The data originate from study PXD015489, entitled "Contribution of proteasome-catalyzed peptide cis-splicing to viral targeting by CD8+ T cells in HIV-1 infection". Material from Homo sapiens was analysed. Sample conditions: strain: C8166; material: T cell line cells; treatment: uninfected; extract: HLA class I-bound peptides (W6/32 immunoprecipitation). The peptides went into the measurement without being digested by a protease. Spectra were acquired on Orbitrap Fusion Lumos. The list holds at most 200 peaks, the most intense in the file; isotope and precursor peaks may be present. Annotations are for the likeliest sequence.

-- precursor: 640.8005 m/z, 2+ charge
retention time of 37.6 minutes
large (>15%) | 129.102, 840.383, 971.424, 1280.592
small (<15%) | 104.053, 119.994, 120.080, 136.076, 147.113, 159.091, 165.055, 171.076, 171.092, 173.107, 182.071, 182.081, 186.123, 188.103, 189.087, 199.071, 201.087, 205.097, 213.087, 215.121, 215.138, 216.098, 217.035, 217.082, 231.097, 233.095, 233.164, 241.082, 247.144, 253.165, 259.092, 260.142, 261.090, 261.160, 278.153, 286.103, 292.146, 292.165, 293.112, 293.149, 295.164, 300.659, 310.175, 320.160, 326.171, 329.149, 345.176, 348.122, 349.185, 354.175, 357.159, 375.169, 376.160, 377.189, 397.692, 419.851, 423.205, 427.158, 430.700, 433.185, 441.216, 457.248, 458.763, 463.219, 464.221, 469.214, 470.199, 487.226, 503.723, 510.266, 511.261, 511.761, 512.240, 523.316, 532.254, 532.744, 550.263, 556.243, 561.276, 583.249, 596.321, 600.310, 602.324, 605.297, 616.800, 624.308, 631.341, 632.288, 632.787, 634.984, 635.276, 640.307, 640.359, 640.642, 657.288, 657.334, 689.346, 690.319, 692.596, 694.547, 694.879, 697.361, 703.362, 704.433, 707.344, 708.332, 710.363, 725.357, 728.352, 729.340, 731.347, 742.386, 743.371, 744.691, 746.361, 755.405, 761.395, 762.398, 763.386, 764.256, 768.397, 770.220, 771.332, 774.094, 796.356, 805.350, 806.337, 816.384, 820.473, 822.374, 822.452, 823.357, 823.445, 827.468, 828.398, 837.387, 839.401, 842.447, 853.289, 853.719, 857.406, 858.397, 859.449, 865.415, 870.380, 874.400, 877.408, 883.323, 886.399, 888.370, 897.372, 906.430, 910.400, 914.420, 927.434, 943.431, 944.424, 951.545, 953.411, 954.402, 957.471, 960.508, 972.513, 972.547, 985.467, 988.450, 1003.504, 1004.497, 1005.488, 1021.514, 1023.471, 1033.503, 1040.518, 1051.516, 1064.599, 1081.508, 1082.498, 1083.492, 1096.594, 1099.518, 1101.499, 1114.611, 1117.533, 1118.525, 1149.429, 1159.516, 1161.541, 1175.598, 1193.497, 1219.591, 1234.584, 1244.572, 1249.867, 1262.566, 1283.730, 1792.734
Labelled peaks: 182.08 is y1+, 310.18 is y2+, 441.22 is y3+, 556.24 is y4+, 657.29 is y5+, 329.15 is y5++, 771.33 is y6+, 927.43 is y7+, 464.22 is y7++, 1040.52 is y8+, 241.08 is b2+, 510.27 is b4+, 624.31 is b5+, 725.36 is b6+, 840.38 is b7+, 971.42 is b8+, 1099.52 is b9+, 550.26 is b9++, 292.17 is y2-H2O+, 293.15 is y2-NH3+, 423.21 is y3-H2O+, 910.40 is y7-NH3+, 511.76 is y8-H2O++, 707.34 is b6-H2O+, 708.33 is b6-NH3+, 354.18 is b6-H2O++, 822.37 is b7-H2O+, 823.36 is b7-NH3+, 953.41 is b8-H2O+, 954.40 is b8-NH3+, 1081.51 is b9-H2O+, 1082.50 is b9-NH3+, 213.09 is a2+, 326.17 is a3+, 697.36 is a6+, 943.43 is a8+, 632.29 is parent-NH3++, 1280.59 is parent+, 188.10 is internal NT-CO, 189.09 is internal TD-CO, 199.07 is internal TD-H2O, 216.10 is internal NT, 217.08 is internal TD, 260.14 is internal MK, 348.12 is internal TDM, 375.17 is internal DMK, 487.23 is internal RNTD, 104.05 is immonium M, 136.08 is immonium Y, 632.79 is parent-NH3++ isotope
Plausible peptides:
#1 [Gln->pyro-Glu]-QEIRNTDMKY | 0.99
PTMs: cyclisation to pyroglutamate on the N-terminus
Monoisotopic mass: 1279.5867 Da
Precursor mass error: -0.2 ppm
Intensity explained: 73%
Cleavages seen: 8 of 9
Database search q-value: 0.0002
Protein: Transcription elongation factor A protein 1 (TCEA1, P23193)
Species: Homo sapiens
Order not shown by the fragments: Q1-E2